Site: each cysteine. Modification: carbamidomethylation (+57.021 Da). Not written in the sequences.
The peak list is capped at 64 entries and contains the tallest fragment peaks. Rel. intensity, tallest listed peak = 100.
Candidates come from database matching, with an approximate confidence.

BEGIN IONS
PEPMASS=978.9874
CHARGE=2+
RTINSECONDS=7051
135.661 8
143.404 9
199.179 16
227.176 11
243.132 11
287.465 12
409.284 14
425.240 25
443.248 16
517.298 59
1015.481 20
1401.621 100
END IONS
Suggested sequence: LLESLPEDEDAEVPSSVK (confidence 0.60) or something else (confidence 0.40)
Measured neutral mass: 1955.960 Da
Assignments:
mz,ion
1401.62,y13
517.30,y5
425.24,b4-H2O
443.25,b4
199.18,a2
243.13,int LE
227.18,b2

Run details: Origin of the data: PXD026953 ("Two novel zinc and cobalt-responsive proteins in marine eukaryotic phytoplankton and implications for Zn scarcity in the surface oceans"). Sample details: organism: Thalassiosira pseudonana; strain: CCMP1335; material: whole cells; treatment: zinc added (no cobalt); time: log phase; medium: EDTA-buffered trace metal seawater medium. The peptides come from proteins digested with trypsin. Spectrometer: Q Exactive.